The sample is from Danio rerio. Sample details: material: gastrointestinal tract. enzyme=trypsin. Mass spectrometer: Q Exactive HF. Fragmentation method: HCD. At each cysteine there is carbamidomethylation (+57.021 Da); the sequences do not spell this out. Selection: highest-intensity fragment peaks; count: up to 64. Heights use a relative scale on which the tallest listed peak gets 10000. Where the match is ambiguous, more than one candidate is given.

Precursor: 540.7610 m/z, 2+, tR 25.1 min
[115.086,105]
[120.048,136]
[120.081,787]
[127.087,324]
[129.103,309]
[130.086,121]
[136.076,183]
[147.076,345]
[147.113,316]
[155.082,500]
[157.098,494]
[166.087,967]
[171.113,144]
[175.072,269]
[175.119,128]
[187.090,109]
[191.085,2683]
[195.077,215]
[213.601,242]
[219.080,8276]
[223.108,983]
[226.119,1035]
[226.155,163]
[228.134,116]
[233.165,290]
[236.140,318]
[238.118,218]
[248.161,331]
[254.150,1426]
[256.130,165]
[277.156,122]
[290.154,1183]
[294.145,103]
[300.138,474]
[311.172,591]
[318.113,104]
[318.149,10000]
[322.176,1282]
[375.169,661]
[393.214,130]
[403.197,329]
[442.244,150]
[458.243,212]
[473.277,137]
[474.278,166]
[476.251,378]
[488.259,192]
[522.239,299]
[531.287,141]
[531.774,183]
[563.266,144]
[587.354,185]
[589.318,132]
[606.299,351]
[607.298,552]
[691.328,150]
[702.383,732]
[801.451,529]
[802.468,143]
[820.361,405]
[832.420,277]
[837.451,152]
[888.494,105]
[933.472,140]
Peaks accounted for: 120.08 -> imm. F, 820.36 -> y6, 233.17 -> a2, 691.33 -> y5, 563.27 -> y4, 175.12 -> y1
Possible sequences:
1. FLEQEVCR	0.90
PTMs: only the fixed ones; Formula: C46H73N13O15S; Calculated mass: 1079.5070 Da; Explained intensity: 4%; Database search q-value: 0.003; Organism: Danio rerio